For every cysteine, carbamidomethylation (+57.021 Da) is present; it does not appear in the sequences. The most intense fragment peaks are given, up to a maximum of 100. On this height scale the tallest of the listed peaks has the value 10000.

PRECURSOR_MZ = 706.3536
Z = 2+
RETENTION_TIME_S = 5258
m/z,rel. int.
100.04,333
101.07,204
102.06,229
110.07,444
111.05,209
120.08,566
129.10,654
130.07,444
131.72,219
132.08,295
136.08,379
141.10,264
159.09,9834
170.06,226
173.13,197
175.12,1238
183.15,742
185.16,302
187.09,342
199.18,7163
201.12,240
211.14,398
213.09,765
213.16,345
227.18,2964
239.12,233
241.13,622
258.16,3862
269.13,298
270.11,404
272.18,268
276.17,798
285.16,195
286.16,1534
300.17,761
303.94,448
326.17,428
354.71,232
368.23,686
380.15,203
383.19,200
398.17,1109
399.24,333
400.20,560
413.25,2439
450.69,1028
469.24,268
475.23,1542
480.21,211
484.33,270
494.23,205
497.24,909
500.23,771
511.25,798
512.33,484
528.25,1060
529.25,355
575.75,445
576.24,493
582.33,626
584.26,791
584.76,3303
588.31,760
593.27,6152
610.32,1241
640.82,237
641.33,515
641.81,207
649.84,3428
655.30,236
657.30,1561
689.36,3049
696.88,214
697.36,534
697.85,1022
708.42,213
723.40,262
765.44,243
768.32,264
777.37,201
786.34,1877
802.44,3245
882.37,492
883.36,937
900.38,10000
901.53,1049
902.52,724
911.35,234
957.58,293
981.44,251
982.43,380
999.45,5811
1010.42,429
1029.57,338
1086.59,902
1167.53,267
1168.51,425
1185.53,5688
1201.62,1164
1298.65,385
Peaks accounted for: y1 +R = 175.12, y2 +T = 276.17, y4 +DH = 528.25, y5 +E = 657.30, y6 +E = 786.34, y7 +N = 900.38, y7(2+) = 450.69, y8 +V = 999.45, y8(2+) = 500.23, y9 +W = 1185.53, y9(2+) = 593.27, b2 +LI = 227.18, b3 +W = 413.25, b4 +V = 512.33, y6-H2O = 768.32, y7-H2O = 882.37, y7-NH3 = 883.36, y8-H2O = 981.44, y8-NH3 = 982.43, y9-H2O = 1167.53, y9-NH3 = 1168.51, y9-H2O(2+) = 584.26, y9-NH3(2+) = 584.76, a2 = 199.18, a4 = 484.33, HT internal = 239.12, WV-CO internal = 258.16, IW-CO internal = 272.18, WV internal = 286.16, IW internal = 300.17, IWV internal = 399.24, WVN internal = 400.20, imm(E) = 102.06, imm(H) = 110.07, imm(W) = 159.09
Hits:
  LIWVNEEDHTR, 0.99
Theoretical neutral mass: 1410.6892 Da
Precursor mass error: +2.5 ppm
Bond coverage: 8 of 10
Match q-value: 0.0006
Source protein: Creatine kinase U-type, mitochondrial (Ckmt1, P30275)
Residues: 260-270
Species: Mus musculus
Measured neutral mass: 1410.693 Da

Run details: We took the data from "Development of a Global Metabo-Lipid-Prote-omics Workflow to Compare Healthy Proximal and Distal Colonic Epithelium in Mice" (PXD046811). The sample comes from Mus musculus. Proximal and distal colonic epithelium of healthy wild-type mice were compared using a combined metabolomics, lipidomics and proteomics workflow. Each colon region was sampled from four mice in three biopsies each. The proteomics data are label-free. Sample details: genotype: wild type; health: healthy. Enzyme: trypsin. Mass spectrometer Q Exactive HF-X, fragmentation HCD.